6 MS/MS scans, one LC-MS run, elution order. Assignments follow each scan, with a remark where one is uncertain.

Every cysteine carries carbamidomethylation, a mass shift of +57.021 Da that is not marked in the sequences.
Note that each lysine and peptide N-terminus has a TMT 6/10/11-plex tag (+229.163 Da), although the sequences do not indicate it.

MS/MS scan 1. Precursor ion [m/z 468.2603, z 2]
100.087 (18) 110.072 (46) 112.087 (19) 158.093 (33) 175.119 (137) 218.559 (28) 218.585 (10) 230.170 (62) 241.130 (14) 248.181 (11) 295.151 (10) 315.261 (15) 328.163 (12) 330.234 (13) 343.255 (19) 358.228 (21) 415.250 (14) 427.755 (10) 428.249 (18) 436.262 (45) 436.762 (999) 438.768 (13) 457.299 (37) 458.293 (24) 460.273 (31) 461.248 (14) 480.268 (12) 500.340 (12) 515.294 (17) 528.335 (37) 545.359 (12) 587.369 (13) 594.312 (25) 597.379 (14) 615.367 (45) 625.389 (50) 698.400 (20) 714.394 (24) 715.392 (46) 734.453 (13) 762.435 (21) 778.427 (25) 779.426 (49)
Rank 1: not identified

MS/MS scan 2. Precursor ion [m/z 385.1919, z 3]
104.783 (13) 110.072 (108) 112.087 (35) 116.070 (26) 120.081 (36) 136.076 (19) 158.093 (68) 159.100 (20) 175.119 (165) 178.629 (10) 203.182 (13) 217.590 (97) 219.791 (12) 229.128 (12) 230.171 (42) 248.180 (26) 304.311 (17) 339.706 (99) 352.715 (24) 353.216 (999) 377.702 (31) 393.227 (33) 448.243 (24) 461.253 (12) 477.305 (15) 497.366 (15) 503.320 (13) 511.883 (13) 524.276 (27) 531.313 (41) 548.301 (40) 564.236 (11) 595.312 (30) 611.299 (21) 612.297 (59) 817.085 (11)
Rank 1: no confident match

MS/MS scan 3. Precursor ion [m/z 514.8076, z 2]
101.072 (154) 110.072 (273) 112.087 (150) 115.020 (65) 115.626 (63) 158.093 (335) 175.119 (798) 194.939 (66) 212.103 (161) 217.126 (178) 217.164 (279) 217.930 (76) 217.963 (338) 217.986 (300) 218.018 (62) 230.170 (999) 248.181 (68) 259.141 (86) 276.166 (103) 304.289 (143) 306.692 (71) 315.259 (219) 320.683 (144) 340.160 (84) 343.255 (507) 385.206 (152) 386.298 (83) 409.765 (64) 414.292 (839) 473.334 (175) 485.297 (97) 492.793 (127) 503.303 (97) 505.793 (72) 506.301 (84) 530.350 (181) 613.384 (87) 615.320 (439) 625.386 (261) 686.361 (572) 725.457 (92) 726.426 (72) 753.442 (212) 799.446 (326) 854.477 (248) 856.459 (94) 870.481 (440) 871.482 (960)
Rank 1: LAPNQTR
Confidence: tentative, 60%
Fragment matches: 175.119 y1, 276.166 y2, 615.320 y5, 686.361 y6, 343.255 b1, 414.292 b2, 625.386 b4, 753.442 b5, 158.093 y1-NH3, 259.141 y2-NH3, 315.259 a1, 386.298 a2, 505.793 precursor-H2O++, 506.301 precursor-NH3++, 212.103 internal-PN, 340.160 internal-PNQ, 101.072 imm(Q), 112.087 imm(R-NH3), 230.170 cleaved tag

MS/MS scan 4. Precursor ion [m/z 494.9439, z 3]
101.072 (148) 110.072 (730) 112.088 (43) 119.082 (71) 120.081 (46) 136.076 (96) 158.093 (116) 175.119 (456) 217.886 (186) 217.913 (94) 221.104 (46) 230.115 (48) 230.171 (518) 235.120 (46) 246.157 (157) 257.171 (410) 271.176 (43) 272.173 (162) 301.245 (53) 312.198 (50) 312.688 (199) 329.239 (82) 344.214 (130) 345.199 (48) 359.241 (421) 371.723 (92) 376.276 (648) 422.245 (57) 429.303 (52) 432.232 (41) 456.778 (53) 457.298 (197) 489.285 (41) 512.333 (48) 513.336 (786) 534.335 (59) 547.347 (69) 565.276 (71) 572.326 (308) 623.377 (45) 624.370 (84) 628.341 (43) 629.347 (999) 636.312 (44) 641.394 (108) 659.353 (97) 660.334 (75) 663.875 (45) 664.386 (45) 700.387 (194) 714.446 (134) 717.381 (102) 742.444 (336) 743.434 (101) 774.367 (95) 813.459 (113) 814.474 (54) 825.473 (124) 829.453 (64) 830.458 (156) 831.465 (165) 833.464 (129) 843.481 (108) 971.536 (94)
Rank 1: DSPMNPVHK
Confidence: leaning, 75%
Fragment matches: 376.276 y1, 513.336 y2, 257.171 y2++, 345.199 b1, 432.232 b2, 774.367 b5, 110.072 imm(H), 230.171 cleaved tag

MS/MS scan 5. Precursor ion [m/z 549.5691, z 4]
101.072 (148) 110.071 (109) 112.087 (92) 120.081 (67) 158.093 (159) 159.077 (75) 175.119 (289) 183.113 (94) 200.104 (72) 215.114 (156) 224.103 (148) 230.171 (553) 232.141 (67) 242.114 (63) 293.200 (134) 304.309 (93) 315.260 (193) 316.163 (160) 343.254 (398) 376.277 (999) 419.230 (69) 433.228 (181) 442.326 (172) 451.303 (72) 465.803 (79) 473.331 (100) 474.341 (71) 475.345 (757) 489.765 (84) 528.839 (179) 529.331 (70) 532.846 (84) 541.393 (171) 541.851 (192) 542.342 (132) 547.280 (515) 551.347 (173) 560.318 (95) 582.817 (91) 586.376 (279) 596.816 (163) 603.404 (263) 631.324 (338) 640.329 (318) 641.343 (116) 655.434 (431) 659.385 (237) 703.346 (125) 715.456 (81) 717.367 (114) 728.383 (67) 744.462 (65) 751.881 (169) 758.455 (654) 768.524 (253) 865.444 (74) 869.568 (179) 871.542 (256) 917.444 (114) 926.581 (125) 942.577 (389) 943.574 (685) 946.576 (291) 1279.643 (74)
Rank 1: DAASEVDLTAYKPK
Confidence: tentative, 55%
Fragment matches: 376.277 y1, 473.331 y2, 532.846 y5++, 703.346 b5, 917.444 b7, 230.171 cleaved tag

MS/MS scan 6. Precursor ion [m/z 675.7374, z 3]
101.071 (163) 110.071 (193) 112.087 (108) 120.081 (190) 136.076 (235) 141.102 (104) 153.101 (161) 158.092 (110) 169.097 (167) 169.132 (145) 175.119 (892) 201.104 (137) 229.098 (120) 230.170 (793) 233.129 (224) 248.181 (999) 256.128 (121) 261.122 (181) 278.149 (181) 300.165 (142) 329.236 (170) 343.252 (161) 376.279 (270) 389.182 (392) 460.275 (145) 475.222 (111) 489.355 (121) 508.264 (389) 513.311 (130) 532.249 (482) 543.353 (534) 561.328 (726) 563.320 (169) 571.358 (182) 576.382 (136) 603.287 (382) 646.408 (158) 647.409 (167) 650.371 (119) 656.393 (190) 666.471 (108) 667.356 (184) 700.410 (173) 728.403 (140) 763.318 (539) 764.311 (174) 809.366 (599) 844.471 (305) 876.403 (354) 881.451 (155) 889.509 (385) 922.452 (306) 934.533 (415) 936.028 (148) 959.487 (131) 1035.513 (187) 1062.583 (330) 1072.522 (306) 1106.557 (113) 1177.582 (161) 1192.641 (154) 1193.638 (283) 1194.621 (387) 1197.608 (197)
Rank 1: no confident match

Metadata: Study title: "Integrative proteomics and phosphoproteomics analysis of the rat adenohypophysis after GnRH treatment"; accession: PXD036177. The origin of the sample is Rattus norvegicus. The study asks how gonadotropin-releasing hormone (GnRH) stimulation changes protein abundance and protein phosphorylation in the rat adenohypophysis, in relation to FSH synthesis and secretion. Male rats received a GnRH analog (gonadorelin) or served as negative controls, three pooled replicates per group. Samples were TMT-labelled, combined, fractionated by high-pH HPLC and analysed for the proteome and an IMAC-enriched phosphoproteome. Sample conditions: material: adenohypophysis; multiplexed conditions: negative control and GnRH (gonadorelin) treated. Enzyme: trypsin. The instrument was Q Exactive HF, and the fragmentation method was HCD.